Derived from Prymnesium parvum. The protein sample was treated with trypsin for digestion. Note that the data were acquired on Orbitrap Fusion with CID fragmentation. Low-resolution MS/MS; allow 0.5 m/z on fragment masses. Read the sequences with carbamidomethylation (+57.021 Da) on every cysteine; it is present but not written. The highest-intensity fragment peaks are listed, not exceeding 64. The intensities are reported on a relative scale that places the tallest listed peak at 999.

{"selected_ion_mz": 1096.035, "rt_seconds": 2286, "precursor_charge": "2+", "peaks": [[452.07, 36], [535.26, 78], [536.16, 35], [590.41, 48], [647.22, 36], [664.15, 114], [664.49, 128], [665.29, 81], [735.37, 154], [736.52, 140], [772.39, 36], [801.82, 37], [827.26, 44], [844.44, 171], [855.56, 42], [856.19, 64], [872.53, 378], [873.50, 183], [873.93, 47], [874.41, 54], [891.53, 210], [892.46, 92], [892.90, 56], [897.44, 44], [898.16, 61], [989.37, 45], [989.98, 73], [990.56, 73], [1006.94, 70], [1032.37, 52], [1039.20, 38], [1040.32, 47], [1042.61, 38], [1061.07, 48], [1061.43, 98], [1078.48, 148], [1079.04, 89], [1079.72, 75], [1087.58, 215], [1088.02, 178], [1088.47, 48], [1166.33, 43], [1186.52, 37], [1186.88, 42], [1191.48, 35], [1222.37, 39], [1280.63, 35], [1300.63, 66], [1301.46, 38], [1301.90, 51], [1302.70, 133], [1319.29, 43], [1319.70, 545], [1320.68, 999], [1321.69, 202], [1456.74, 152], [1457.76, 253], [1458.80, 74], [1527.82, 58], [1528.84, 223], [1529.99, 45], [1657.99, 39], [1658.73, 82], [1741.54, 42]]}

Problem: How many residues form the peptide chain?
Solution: Its length is 21 residues.

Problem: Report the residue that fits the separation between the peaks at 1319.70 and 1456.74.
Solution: The peaks are 137.04 apart, matching histidine (H) with residue mass 137.06.

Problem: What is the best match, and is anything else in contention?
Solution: VIANHEAHPSEDSLTATTAAR
Match probability: 99%
Other contenders: -

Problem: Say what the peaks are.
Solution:
b5: 535.26
b5 M+1: 536.16
y6: 590.41
b6-NH3: 647.22
b6: 664.49
b7: 735.37
a8: 844.44
b8-NH3: 855.56
b8: 872.53
b8 M+1: 873.50
y9: 891.53
y9 M+1: 892.46
y17 2+: 897.44
y19 2+: 989.98
precursor-NH3 2+: 1088.02
b12: 1300.63
b12 M+1: 1301.46
y13-NH3: 1302.70
y13: 1319.70
y14: 1456.74
y15: 1527.82

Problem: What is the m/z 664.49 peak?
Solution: Ion b6 is the peak at m/z 664.49: the first 6 residues (VIANHE), charge 1+.